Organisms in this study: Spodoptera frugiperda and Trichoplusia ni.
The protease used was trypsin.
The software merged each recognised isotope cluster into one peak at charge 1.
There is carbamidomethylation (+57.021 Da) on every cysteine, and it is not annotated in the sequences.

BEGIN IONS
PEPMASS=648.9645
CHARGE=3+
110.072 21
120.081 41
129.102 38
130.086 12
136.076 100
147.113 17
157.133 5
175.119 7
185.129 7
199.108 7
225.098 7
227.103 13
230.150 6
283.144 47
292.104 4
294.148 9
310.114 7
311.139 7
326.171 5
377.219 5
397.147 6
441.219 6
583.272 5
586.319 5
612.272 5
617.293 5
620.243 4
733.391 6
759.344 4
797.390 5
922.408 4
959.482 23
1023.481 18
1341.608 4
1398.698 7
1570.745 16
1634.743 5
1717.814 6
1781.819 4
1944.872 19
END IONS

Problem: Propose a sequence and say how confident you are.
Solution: YFGDHSSKPEVQEFM(ox)K (99%)

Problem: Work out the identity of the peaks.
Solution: 147.113 (y1), 294.148 (y2), 441.219 (y3), 797.390 (y6), 1023.481 (y8), 1634.743 (y14), 1781.819 (y15), 311.139 (b2), 620.243 (b5), 922.408 (b8), 129.102 (y1-H2O), 130.086 (y1-NH3), 230.150 (y2-CH4SO), 377.219 (y3-CH4SO), 733.391 (y6-CH4SO), 959.482 (y8-CH4SO), 1398.698 (y12-CH4SO), 1570.745 (y14-CH4SO), 1717.814 (y15-CH4SO), 283.144 (a2), 1944.872 (precursor), 199.108 (internal-PE-CO), 225.098 (internal-HS), 227.103 (internal-PE), 310.114 (internal-GDH), 326.171 (internal-PEV), 397.147 (internal-GDHS), 583.272 (internal-PEVQE), 110.072 (Imm-H), 120.081 (Imm-F), 136.076 (Imm-Y)

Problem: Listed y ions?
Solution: y1, y2, y3, y6, y8, y14 and y15.

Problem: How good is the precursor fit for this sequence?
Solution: Expected m/z 648.9647; deviation -0.4 ppm.

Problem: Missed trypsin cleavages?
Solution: Missed sites: 0.